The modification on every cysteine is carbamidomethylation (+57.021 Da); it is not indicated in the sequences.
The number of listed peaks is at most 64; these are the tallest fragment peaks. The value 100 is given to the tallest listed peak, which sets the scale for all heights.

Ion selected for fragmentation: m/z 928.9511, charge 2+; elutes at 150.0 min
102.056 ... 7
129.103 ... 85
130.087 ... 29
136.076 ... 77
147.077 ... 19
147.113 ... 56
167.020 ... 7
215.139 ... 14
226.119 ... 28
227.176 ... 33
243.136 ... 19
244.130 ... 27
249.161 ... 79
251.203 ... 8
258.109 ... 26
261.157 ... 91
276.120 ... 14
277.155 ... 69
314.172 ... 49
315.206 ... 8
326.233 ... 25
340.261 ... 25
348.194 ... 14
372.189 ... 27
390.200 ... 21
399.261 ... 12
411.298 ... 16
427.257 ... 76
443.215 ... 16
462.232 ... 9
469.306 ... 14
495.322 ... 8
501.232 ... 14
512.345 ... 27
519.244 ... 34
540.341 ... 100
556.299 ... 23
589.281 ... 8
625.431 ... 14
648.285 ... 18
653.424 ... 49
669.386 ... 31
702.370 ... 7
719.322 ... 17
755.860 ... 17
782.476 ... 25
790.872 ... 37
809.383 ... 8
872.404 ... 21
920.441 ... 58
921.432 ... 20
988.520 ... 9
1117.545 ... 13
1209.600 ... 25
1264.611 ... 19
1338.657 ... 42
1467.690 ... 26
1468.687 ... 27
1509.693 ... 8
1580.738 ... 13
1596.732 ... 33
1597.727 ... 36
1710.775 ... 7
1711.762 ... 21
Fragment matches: 147.113 -> y1 +K; 261.157 -> y2 +N; 390.200 -> y3 +E; 519.244 -> y4 +E; 648.285 -> y5 +E; 719.322 -> y6 +A; 988.520 -> y8 +RL; 1117.545 -> y9 +E; 1264.611 -> y10 +F; 1509.693 -> y12 +NM; 1580.738 -> y13 +A; 790.872 -> y13^2; 872.404 -> y14^2 +Y; 277.155 -> b2 +LY; 348.194 -> b3 +A; 462.232 -> b4 +N; 1209.600 -> b10; 1338.657 -> b11 +E; 1467.690 -> b12 +E; 1596.732 -> b13 +E; 1710.775 -> b14 +N; 129.103 -> y1-H2O; 130.087 -> y1-NH3; 244.130 -> y2-NH3; 372.189 -> y3-H2O; 501.232 -> y4-H2O; 249.161 -> a2; 920.441 -> prec-NH3^2; 314.172 -> LAE internal; 443.215 -> LAEE internal; 102.056 -> imm E; 136.076 -> imm Y; 1468.687 -> b12 13C; 1597.727 -> b13 13C
Best hit: LYANMFERLAEEENK (99%)
Calculated mass: 1855.8774 Da
Mass error: +5.5 ppm
Intensity explained: 61%
Taxon: Homo sapiens
Order taken from the database: R8-L9

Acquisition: The biological source of the sample is Homo sapiens. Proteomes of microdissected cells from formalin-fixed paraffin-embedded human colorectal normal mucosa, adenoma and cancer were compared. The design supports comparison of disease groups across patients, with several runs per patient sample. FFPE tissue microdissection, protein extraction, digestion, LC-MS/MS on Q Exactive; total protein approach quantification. The sample: material: colorectal tissue, microdissected cells (FFPE); clinical group: normal mucosa. For digestion, trypsin was used. Fragmentation technique: HCD.